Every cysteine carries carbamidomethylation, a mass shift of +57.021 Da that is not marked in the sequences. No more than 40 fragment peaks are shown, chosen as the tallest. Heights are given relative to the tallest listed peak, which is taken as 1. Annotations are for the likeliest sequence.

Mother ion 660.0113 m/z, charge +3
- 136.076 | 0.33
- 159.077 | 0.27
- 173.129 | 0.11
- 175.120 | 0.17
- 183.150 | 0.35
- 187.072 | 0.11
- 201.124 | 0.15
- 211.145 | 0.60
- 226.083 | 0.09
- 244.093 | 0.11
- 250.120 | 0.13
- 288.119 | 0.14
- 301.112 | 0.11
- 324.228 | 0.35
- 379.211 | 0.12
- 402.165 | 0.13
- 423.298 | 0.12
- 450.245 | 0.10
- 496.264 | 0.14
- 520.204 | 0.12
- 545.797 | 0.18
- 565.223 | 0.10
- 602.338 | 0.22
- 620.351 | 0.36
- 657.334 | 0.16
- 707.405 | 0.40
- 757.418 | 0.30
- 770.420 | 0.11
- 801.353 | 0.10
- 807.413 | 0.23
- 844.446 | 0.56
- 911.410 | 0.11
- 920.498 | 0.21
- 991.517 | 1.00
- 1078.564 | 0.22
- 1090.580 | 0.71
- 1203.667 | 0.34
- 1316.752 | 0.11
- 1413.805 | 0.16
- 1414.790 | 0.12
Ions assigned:
y1 +R	175.120
y4 +GAF	450.245
y6 +GL	620.351
y7 +H	757.418
y7++	379.211
y8 +S	844.446
y9 +F	991.517
y9++	496.264
y10 +V	1090.580
y10++	545.797
y11 +I	1203.667
y11++	602.338
y12 +L	1316.752
y13 +P	1413.805
y13++	707.405
b2 +TG	159.077
b3 +E	288.119
b4 +N	402.165
b5 +Y	565.223
int. PL-CO	183.150
int. GE	187.072
int. PL	211.145
int. EN-H2O	226.083
int. EN	244.093
int. PLI	324.228
int. PLIV	423.298
immonium Y	136.076
Best hit: TGENYPLIVFSHGLGAFR
Est. probability: 0.99
Modified residues: none | Elemental formula: C92H136N24O25 | Theoretical neutral mass: 1977.0108 Da | Matched intensity: 80% | Backbone bonds with an ion: 13 of 17

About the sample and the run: Origin (species): Ursus arctos arctos. Proteolysis was carried out with trypsin. Data were collected with HCD fragmentation on Q Exactive HF.